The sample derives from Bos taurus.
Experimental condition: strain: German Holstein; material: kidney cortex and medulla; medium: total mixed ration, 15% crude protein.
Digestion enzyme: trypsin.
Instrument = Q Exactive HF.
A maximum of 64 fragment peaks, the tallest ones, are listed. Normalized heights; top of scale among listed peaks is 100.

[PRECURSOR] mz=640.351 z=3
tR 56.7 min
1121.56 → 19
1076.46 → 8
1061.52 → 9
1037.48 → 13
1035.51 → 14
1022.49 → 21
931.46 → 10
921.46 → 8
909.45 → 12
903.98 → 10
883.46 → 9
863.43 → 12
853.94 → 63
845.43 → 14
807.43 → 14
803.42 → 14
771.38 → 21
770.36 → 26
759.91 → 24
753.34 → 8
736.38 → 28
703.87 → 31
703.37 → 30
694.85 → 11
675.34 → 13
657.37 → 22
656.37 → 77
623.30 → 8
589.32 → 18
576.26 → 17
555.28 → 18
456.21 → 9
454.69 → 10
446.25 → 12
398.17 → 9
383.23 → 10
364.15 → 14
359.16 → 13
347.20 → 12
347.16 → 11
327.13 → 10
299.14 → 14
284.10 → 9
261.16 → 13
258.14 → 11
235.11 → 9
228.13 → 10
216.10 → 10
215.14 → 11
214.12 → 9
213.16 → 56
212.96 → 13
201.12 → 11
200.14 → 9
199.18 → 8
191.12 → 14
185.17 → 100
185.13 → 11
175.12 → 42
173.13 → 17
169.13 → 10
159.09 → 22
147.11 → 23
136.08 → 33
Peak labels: 173.13 is internal VT-CO; 175.12 is y1; 185.17 is a2; 200.14 is internal NI-CO; 201.12 is internal VT; 213.16 is b2; 214.12 is internal VN; 228.13 is internal NI; 258.14 is internal SIG; 347.16 is y3; 383.23 is b4-H2O; 656.37 is y6; 694.85 is y13-NH3^2+; 703.37 is y13^2+; 703.87 is y13^2+ isotope; 759.91 is y14^2+; 803.42 is y15^2+; 845.43 is y16-NH3^2+; 853.94 is y16^2+; 1022.49 is y9; 1121.56 is y10
Peptide: LVTSIGNIVNHDPIVGDR [0.99]
PTMs: none | Elemental formula: C83H139N25O27 | Monoisotopic mass: 1918.0272 Da | Intensity explained: 50% | Protein: Glycogen phosphorylase, brain form (PYGB, Q3B7M9) | Species: Bos taurus | Precursor neutral mass: 1918.031 Da | Order taken from the database: L1-V2, G6-I8, N10-D12, P13-V15, G16-D17